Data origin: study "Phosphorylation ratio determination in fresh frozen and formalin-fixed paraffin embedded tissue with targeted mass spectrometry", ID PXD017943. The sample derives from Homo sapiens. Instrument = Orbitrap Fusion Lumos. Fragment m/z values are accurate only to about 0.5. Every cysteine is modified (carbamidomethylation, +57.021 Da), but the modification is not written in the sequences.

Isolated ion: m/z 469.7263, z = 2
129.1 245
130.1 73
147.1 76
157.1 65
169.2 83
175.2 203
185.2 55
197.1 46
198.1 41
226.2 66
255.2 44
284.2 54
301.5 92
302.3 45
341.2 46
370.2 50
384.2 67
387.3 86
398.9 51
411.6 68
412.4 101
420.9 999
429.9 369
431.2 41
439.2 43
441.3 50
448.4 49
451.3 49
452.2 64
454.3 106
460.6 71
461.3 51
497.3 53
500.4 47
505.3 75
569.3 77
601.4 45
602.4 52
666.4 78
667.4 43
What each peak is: 157.1 [y1-H2O] | 175.2 [y1] | 226.2 [b2-H2O] | 255.2 [y2-NH3] | 420.9 [prec-H3PO4^2] | 441.3 [b5-H3PO4] | 569.3 [b6-H3PO4] | 666.4 [b7-H3PO4]
Best match: KDGAS(ph)KPR
Confidence: moderate, 80%
Close rivals: GSQKVPS(ph)R - very low, 5%
Precursor neutral mass: 937.438 Da